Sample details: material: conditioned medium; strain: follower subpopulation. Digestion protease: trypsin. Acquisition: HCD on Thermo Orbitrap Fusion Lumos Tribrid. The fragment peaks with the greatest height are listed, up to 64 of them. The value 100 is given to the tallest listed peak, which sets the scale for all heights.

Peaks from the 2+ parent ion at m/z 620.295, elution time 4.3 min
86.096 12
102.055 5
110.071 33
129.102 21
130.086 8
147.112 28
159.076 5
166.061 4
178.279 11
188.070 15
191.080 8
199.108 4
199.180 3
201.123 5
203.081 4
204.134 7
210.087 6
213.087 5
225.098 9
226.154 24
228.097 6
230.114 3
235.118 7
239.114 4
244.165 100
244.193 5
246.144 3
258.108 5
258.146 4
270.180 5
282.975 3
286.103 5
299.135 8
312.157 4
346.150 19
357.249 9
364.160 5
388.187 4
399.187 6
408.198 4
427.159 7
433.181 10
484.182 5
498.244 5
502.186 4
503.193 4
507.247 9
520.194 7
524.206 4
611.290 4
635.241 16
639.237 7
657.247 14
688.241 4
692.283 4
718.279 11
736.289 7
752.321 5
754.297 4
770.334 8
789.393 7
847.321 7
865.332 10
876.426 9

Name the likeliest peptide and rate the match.
EPHSSDTELPK
Reliability: 99%

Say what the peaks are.
147.112 -> y(1), 244.165 -> y(2), 357.249 -> y(3), 789.393 -> y(7), 876.426 -> y(8), 507.247 -> y(9)++, 364.160 -> b(3), 754.297 -> b(7), 129.102 -> y(1)-H2O, 130.086 -> y(1)-NH3, 226.154 -> y(2)-H2O, 498.244 -> y(9)-H2O++, 346.150 -> b(3)-H2O, 433.181 -> b(4)-H2O, 635.241 -> b(6)-H2O, 736.289 -> b(7)-H2O, 865.332 -> b(8)-H2O, 102.055 -> a(1), 199.108 -> a(2), 611.290 -> prec-H2O++, 225.098 -> internal HS, 235.118 -> internal PH, 427.159 -> internal HSSD, 524.206 -> internal PHSSD, 86.096 -> immonium L/I, 110.071 -> immonium H

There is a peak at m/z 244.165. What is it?
The ion y(2) accounts for m/z 244.165: the last 2 residues (PK), charge 1+.

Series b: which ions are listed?
b3 and b7.

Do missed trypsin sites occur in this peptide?
No.